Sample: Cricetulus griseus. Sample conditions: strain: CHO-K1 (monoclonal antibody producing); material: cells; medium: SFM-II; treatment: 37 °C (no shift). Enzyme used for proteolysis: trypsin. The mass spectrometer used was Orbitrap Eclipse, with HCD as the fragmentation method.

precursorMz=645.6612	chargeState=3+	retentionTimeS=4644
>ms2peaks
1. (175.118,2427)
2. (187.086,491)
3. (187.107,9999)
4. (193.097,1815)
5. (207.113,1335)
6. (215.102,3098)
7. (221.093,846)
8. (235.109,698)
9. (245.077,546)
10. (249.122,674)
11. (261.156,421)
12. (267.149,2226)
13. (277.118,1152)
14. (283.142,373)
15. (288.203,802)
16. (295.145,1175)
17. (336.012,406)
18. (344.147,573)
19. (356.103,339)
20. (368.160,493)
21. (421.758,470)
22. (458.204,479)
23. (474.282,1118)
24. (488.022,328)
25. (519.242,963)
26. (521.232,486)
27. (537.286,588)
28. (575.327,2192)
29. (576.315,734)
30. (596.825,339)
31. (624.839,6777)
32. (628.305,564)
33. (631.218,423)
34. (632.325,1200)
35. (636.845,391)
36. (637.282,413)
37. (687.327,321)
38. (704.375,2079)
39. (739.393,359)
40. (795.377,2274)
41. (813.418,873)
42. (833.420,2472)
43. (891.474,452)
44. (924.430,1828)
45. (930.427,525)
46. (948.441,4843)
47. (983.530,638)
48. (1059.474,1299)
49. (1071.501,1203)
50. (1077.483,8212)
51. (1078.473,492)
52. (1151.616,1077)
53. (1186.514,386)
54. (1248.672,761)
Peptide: FFYAGTPPAGLATETHVR (0.90)
Modified residues: none
Formula: C90H131N23O25
Monoisotopic mass: 1933.9686 Da
Precursor error: -3.5 ppm
Explained intensity: 23%
Bonds covered: 7 of 17
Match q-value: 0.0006
Protein match: Endonuclease domain containing 1 (Endod1, A0A061I7Y2)
Residues: 37-54
Neutral mass: 1933.962 Da
Peak annotations: {"624.839": "y12++", "175.118": "y1", "267.149": "a2", "295.145": "b2", "1151.616": "y11", "813.418": "y7", "1248.672": "y12", "576.315": "y11++", "983.530": "y9", "458.204": "b3", "739.393": "y15++"}
Further peaks fit a co-eluting peptide: GYFEYIEENK, charge 2, m/z 646.29; its peaks: b2 221.093, y2 261.156, b3 368.160, y4 519.242, y5 632.325, y7 924.430, y8 1071.501